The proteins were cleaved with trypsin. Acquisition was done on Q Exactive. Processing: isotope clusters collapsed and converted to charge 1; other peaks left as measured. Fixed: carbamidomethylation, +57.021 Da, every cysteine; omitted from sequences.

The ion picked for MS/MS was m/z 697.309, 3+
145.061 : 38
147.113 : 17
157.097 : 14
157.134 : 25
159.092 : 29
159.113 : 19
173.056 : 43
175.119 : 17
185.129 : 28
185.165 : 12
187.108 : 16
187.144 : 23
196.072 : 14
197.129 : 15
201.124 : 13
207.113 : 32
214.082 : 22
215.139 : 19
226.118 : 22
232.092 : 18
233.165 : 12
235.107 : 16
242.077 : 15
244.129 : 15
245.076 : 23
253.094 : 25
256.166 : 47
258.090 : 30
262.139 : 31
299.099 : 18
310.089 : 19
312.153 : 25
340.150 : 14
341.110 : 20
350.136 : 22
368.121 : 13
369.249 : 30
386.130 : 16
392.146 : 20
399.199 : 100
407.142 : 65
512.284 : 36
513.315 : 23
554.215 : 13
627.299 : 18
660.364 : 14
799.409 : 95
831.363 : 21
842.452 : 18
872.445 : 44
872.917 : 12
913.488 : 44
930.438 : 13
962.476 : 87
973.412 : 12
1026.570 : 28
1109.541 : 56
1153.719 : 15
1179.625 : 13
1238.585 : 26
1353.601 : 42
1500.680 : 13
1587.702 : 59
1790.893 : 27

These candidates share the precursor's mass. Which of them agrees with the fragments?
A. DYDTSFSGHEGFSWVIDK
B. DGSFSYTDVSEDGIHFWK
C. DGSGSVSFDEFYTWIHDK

Choice C (DGSGSVSFDEFYTWIHDK). The counts of b and y ions that match are 3 for A, 2 for B and 12 for C.

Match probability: 99%
Peak annotations:
145.061,a2
147.113,y1
159.092,immonium W
159.113,int. SV-CO
173.056,b2
187.108,int. SV
207.113,int. SF-CO
232.092,a3
235.107,int. SF
242.077,b3-H2O
244.129,y2-H2O
245.076,int. DE
253.094,int. HD
262.139,y2
299.099,b4-H2O
350.136,int. SFD
386.130,b5-H2O
392.146,int. FDE
399.199,y3
512.284,y4
799.409,y6
962.476,y7
1109.541,y8
1238.585,y9
1353.601,y10
1500.680,y11
1587.702,y12